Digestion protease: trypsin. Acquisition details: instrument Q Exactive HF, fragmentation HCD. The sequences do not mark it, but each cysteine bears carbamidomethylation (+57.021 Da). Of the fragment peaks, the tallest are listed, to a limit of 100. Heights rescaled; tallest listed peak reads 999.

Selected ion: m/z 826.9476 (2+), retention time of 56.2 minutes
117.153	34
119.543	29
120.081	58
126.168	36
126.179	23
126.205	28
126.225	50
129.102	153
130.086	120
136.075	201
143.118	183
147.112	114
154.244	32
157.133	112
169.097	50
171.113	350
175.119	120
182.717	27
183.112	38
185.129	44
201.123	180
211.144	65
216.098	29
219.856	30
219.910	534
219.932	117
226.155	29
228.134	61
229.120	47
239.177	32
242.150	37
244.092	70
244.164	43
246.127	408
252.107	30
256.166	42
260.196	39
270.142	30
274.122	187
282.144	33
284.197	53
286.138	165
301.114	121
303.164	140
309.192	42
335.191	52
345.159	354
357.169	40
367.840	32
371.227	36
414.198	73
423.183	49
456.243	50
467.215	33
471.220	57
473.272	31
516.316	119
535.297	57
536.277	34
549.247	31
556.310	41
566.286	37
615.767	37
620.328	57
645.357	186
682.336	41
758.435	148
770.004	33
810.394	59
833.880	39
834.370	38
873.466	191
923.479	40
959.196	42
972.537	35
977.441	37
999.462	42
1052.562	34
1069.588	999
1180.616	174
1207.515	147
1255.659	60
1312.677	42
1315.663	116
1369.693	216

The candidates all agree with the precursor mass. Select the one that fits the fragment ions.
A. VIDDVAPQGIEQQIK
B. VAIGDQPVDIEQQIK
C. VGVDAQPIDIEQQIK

Answer: B

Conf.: 99%
Identified fragments: 147.11 [y(1)]; 260.20 [y(2)]; 516.32 [y(4)]; 645.36 [y(5)]; 758.44 [y(6)]; 873.47 [y(7)]; 972.54 [y(8)]; 1069.59 [y(9)]; 535.30 [y(9)++]; 1312.68 [y(11)]; 1369.69 [y(12)]; 171.11 [b(2)]; 284.20 [b(3)]; 456.24 [b(5)]; 129.10 [y(1)-H2O]; 130.09 [y(1)-NH3]; 371.23 [y(3)-NH3]; 1052.56 [y(9)-NH3]; 1180.62 [y(10)-NH3]; 143.12 [a(2)]; 242.15 [int(AIG)]; 286.14 [int(IGD)]; 301.11 [int(GDQ)]; 414.20 [int(IGDQ)]; 682.34 [int(PVDIEQ)]
Likely also present: CLALAVADSPM(+15.99)KPDEMDLGDSTK, charge 3, m/z 827.38; its peaks: 274.12 [b(2)]; 335.19 [y(3)]; 345.16 [b(3)]; 620.33 [y(6)]; 1207.52 [y(11)]